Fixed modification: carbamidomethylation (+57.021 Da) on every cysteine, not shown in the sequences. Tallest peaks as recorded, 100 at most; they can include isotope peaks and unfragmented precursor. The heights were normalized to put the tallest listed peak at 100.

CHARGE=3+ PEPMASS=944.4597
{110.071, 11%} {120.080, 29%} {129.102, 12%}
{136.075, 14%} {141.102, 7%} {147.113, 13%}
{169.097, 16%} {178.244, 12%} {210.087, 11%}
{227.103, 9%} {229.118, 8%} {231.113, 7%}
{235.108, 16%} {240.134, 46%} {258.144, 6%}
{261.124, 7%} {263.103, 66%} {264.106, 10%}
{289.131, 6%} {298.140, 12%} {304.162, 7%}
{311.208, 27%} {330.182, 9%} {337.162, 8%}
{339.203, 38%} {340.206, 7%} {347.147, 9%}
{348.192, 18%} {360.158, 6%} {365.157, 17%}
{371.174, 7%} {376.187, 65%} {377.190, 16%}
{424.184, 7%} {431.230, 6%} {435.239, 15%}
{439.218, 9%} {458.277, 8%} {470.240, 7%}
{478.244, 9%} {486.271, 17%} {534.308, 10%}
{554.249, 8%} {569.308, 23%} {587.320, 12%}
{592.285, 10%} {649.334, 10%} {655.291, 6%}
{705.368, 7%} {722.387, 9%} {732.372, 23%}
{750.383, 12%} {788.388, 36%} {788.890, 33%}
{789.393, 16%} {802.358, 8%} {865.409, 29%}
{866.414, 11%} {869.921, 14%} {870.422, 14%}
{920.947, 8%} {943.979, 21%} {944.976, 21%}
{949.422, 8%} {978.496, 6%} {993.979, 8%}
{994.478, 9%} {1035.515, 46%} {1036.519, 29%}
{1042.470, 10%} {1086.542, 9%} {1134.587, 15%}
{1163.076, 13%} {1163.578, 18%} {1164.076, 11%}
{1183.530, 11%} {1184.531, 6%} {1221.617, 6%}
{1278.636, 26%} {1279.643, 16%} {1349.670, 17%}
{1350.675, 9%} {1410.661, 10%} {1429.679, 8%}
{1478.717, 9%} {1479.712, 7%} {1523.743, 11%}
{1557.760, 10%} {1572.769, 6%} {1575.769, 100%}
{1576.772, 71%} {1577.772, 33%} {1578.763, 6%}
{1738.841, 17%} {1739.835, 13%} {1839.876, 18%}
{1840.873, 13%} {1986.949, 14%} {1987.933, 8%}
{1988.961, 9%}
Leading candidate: FDIMPAAVFTYPEAGSVGLSEDVCKK
Est. probability: 0.99
Chemical formula: C127H195N29O40S2 | Precursor error: +0.5 ppm | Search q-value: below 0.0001 | Source protein: Dihydrolipoyl dehydrogenase (lpdA, A0AAJ3VC77) | Measured neutral mass: 2830.357 Da
Assignments:
120.080 F immonium
129.102 y(1)-H2O
136.075 Y immonium
141.102 internal PA-CO
147.113 y(1)
169.097 internal PA
227.103 internal PE
229.118 internal DI
235.108 a(2)
240.134 internal PAA
258.144 internal GLS
261.124 internal YP
263.103 b(2)
264.106 b(2) 13C
289.131 internal CK
298.140 internal PEA
339.203 internal PAAV
340.206 internal PAAV 13C
348.192 a(3)
360.158 internal DIM
371.174 internal MPAA
376.187 b(3)
377.190 b(3) 13C
435.239 y(3)
486.271 internal PAAVF
534.308 y(4)
587.320 internal PAAVFT
649.334 y(5)
788.388 y(15)++
788.890 y(15)++ 13C
789.393 y(15)++ 13C2
865.409 y(7)
866.414 y(7) 13C
869.921 y(16)++
870.422 y(16)++ 13C
978.496 y(8)
993.979 y(18)++
994.478 y(18)++ 13C
1035.515 y(9)
1036.519 y(9) 13C
1134.587 y(10)
1163.076 y(22)++
1163.578 y(22)++ 13C
1164.076 y(22)++ 13C2
1221.617 y(11)
1278.636 y(12)
1279.643 y(12) 13C
1349.670 y(13)
1350.675 y(13) 13C
1478.717 y(14)
1479.712 y(14) 13C
1557.760 y(15)-H2O
1575.769 y(15)
1576.772 y(15) 13C
1577.772 y(15) 13C2
1578.763 y(15) 13C3
1738.841 y(16)
1739.835 y(16) 13C
1839.876 y(17)
1840.873 y(17) 13C
1986.949 y(18)

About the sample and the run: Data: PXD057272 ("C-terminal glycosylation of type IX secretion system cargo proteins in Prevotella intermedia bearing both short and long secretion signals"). organism=Prevotella intermedia ATCC 25611 = DSM 20706. Sample conditions: strain: ATCC 25611; medium: brain-heart infusion and tryptic soy broth with hemin, vitamin K and cysteine; time: 24 h growth. Protease: trypsin. Analysis was carried out on Orbitrap Fusion Lumos.